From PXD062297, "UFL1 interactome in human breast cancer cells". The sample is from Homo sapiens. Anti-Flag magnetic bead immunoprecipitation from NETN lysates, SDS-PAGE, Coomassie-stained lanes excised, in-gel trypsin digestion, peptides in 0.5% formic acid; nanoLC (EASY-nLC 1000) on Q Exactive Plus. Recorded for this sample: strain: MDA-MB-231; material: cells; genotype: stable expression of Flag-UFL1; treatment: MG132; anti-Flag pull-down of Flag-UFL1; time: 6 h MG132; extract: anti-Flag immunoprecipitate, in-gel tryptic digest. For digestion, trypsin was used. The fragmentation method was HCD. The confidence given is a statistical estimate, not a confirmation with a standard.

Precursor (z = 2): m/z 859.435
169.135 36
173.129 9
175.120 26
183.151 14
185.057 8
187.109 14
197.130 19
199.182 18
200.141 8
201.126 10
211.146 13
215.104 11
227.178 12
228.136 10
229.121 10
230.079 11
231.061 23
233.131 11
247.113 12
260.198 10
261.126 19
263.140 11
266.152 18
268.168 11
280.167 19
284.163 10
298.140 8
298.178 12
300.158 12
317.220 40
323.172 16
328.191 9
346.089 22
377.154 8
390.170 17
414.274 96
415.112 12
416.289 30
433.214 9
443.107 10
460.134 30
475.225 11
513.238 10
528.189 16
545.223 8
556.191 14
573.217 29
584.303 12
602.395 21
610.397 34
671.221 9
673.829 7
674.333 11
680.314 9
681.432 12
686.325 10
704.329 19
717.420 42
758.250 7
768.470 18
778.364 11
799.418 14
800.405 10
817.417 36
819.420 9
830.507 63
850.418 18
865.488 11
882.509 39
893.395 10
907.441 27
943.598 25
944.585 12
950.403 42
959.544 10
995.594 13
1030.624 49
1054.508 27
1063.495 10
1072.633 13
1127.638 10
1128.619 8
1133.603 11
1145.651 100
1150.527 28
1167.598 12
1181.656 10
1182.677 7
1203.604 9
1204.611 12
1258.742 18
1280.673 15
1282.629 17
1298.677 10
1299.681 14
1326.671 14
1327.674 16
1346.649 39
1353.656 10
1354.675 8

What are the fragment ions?
260.198 is y2, 317.220 is y3, 416.289 is y4, 602.395 is y6, 717.420 is y7, 830.507 is y8, 943.598 is y9, 1030.624 is y10, 1145.651 is y11, 1258.742 is y12, 231.061 is b2, 346.089 is b3, 460.134 is b4, 573.217 is b5, 1127.638 is y11-18, 1128.619 is y11-17, 443.107 is b4-17, 556.191 is b5-17, 671.221 is b6-17, 758.250 is b7-17, 545.223 is a5, 850.418 is parent-18(2+)

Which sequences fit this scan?
DDDNLDSLLDSVVGLK
Match confidence: 0.99
Probably co-isolated: IIPPQPMEGLGFLDALNSAPVPGIK [z=3] - 227.178 is b2, 414.274 is y4, 610.397 is y6, 681.432 is y7, 768.470 is y8, 882.509 is y9, 995.594 is y10, 1133.603 is b11, 1181.656 is y12, 1280.673 is b12